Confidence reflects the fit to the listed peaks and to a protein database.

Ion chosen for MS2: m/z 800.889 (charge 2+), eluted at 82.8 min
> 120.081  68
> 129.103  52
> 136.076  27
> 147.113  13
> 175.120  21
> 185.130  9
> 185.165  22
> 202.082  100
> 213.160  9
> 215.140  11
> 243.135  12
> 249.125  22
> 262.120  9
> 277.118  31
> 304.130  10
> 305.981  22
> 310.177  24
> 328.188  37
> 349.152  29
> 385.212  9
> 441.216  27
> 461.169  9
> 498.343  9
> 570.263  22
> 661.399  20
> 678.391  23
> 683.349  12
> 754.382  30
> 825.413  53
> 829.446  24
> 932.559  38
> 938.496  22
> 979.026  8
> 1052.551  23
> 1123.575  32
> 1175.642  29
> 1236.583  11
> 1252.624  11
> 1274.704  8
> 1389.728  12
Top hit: SNFEANLAALEMYK
Posterior probability: 99%
PTMs: none | Molecular formula: C71H109N17O23S | Share of listed intensity explained: 68% | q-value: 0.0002 | From protein: Lipoprotein (CD630_05450, Q188Y7) | Precursor neutral mass: 1599.763 Da
Ions assigned:
> 120.081  68 "imm(F)"
> 129.103  52 "y1-H2O"
> 136.076  27 "imm(Y)"
> 147.113  13 "y1"
> 175.120  21 "none"
> 185.130  9 "internal-LA"
> 185.165  22 "none"
> 202.082  100 "b2"
> 213.160  9 "none"
> 215.140  11 "internal-LE-CO"
> 243.135  12 "internal-LE"
> 249.125  22 "internal-FE-CO"
> 262.120  9 "internal-NF"
> 277.118  31 "internal-FE"
> 304.130  10 "none"
> 305.981  22 "none"
> 310.177  24 "y2"
> 328.188  37 "none"
> 349.152  29 "b3"
> 385.212  9 "none"
> 441.216  27 "y3"
> 461.169  9 "b4-NH3"
> 498.343  9 "none"
> 570.263  22 "y4"
> 661.399  20 "none"
> 678.391  23 "none"
> 683.349  12 "y5"
> 754.382  30 "y6"
> 825.413  53 "y7"
> 829.446  24 "none"
> 932.559  38 "none"
> 938.496  22 "y8"
> 979.026  8 "none"
> 1052.551  23 "y9"
> 1123.575  32 "y10"
> 1175.642  29 "none"
> 1236.583  11 "none"
> 1252.624  11 "y11"
> 1274.704  8 "none"
> 1389.728  12 "none"

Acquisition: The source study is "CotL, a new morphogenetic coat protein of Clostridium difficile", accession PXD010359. Taxonomy: Clostridioides difficile 630. The sample: strain: 630; material: spores; extract: total spore proteins, urea 8 M. The protein sample was treated with trypsin for digestion. Tandem mass spectra were obtained on Q Exactive HF by means of HCD fragmentation.